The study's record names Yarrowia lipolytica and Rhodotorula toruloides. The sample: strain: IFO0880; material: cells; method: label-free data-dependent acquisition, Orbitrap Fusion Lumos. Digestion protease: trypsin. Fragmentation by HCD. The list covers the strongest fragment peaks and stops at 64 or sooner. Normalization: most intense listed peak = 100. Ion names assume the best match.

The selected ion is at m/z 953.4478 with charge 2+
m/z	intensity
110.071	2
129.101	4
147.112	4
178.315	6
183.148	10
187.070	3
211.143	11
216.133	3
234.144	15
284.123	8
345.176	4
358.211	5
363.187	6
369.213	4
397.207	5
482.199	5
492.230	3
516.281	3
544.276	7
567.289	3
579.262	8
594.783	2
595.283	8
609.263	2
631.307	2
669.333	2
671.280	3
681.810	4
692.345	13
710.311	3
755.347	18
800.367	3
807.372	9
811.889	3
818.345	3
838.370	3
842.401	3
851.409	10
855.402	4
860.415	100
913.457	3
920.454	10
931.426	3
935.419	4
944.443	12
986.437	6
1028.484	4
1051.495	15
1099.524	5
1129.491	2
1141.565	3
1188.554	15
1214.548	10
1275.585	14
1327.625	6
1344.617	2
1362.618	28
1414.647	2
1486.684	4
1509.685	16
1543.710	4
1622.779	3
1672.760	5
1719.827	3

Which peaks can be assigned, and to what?
| m/z | ion |
|---|---|
| 860.415 | y15(2+) |
| 1362.618 | y12 |
| 755.347 | y13(2+) |
| 1509.685 | y13 |
| 1188.554 | y10 |
| 1051.495 | y9 |
| 234.144 | y2 |
| 1275.585 | y11 |
| 692.345 | y6 |
| 944.443 | precursor-H2O(2+) |
| 211.143 | int(PL) |
| 1214.548 | b11 |
| 183.148 | int(PL-CO) |
| 920.454 | y8 |
| 851.409 | y15-H2O(2+) |
| 807.372 | y7 |
| 579.262 | y5 |
| 284.123 | b3 |
| 544.276 | b5 |
| 1327.625 | b12 |
| 986.437 | b9 |
| 363.187 | y3 |
| 397.207 | b4 |
| 1672.760 | b15 |
| 1099.524 | b10 |
| 358.211 | int(PLF) |
| 855.402 | b8 |
| 147.112 | y1 |
| 345.176 | y3-H2O |
| 129.101 | y1-H2O |
| 369.213 | a4 |
| 1543.710 | b14 |
| 681.810 | y12(2+) |
| 492.230 | y4 |
| 1622.779 | y14 |
| 811.889 | y14(2+) |
| 216.133 | y2-H2O |
| 187.070 | b2 |
| 516.281 | a5 |
| 1719.827 | y15 |
| 631.307 | b6 |
| 1344.617 | y12-H2O |
| 110.071 | immonium H |
| 669.333 | int(PLFSSH) |
| 594.783 | y10(2+) |

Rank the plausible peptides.
  GEPLFSSHMLDLSEESK [almost certain, 99%]

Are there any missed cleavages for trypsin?
Zero.

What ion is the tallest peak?
m/z 860.415 represents y15(2+), namely the last 15 residues (PLFSSHMLDLSEESK), charge 2+.

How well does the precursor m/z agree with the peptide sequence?
m/z calculated: 953.4486. Resulting error: -0.8 ppm.